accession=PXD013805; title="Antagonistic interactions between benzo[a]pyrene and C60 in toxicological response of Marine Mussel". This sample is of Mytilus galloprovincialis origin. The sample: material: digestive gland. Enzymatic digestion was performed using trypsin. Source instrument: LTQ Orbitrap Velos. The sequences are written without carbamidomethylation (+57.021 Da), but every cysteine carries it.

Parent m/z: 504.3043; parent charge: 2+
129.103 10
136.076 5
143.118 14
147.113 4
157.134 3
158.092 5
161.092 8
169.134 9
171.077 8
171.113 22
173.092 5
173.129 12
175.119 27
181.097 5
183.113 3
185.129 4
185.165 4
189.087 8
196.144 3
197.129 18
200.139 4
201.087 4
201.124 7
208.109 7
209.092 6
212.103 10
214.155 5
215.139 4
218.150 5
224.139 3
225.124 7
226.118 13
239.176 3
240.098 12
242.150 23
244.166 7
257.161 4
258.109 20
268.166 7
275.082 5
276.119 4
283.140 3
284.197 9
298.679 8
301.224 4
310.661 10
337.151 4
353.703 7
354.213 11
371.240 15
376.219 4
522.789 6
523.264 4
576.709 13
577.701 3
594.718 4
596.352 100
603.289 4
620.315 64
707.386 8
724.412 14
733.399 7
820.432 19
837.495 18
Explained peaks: 175.119: y1 | 371.240: y3 | 596.352: y5 | 298.679: y5^2 | 724.412: y6 | 837.495: y7 | 171.113: b2 | 284.197: b3 | 158.092: y1-NH3 | 257.161: y2-NH3 | 354.213: y3-NH3 | 707.386: y6-NH3 | 143.118: a2
Candidate: AVLQPQPVR
How sure: 99%
Mods: none
Chemical formula: C45H78N14O12
Calculated monoisotopic mass: 1006.5924 Da
Matched intensity: 38%
Protein's organism: Mytilus galloprovincialis
Neutral mass: 1006.594 Da
Residues whose order the peaks leave open: A1-V2, P5-Q6, P7-V8